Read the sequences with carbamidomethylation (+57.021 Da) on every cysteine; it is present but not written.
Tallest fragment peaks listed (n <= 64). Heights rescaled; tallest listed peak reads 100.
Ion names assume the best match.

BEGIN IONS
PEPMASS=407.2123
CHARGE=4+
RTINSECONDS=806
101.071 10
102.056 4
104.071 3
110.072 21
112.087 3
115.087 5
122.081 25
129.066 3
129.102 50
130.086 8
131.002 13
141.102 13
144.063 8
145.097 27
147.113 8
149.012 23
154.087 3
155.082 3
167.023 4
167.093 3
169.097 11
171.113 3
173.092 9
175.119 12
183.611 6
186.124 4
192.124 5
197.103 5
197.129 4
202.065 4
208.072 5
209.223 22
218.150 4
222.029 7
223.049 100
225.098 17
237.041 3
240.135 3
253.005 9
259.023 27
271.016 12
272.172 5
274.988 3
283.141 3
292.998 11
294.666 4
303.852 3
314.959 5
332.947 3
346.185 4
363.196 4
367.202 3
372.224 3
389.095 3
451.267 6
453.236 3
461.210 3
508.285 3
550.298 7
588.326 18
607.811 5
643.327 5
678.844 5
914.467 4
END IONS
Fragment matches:
  129.102 y1-H2O
  145.097 a2
  101.071 immonium Q
  173.092 b2
  130.086 y1-NH3
  147.113 y1
  550.298 y10^2
  607.811 y11^2
  678.844 y13^2
  643.327 y12^2
  102.056 immonium E
  914.467 y8
  186.124 y2-H2O
  155.082 b2-H2O
  367.202 y10^3
  112.087 immonium R-NH3
  372.224 y4
Peptide: TAPAAN[+0.9840]GKEEQRPAGK
Confidence: probable
Could also be: none
PTMs: deamidation on N6
Matched intensity: 25%
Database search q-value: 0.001

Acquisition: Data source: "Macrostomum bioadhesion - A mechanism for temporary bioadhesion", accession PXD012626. Organism(s): Macrostomum lignano. Sample conditions: strain: DV1. Proteolysis: trypsin. Data were collected with HCD fragmentation on Q Exactive.